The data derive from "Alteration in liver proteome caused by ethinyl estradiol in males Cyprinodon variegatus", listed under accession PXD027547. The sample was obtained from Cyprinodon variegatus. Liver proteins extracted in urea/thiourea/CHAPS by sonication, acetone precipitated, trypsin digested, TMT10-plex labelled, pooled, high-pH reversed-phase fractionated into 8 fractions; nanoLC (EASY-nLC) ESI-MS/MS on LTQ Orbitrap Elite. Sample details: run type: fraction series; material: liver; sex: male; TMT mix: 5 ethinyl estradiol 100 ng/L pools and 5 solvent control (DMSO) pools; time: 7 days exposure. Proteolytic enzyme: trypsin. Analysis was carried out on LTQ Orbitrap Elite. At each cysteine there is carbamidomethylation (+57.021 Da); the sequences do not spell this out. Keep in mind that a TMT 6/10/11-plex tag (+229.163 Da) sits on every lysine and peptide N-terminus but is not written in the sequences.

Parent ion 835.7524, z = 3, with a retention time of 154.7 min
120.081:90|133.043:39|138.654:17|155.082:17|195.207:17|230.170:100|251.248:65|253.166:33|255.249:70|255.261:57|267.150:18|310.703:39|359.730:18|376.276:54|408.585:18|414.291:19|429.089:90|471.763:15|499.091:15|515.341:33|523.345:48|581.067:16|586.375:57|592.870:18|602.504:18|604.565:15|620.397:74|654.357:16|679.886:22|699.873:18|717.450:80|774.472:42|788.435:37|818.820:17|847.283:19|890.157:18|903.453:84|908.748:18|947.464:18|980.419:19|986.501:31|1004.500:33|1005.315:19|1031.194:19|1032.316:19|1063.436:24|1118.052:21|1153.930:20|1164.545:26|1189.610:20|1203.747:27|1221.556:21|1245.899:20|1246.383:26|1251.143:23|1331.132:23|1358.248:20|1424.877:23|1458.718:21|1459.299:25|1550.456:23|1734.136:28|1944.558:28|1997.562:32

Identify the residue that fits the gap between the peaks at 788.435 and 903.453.
Observed difference: 115.018. Matching residue: aspartate (D). Residue mass: 115.027.

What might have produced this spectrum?
LATASDDTCGSFFEGPPFK
Confidence: almost certain
Alternative assignments: none found

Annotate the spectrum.
376.276 = y(1); 523.345 = y(2); 620.397 = y(3); 310.703 = y(3)(2+); 717.450 = y(4); 774.472 = y(5); 414.291 = b(2); 515.341 = b(3); 586.375 = b(4); 788.435 = b(6); 903.453 = b(7); 1004.500 = b(8); 1164.545 = b(9); 1221.556 = b(10); 986.501 = b(8)-H2O; 120.081 = imm F; 133.043 = imm C(cam); 230.170 = whole tag

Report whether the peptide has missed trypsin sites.
It has none.

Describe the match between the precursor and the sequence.
Error in ppm: +2.2 (calculated m/z 835.7506).

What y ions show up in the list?
y1, y2, y3, y4 and y5.

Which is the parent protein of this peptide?
WD repeat domain 1 (A0A3Q2DVI0), residues 162 to 180.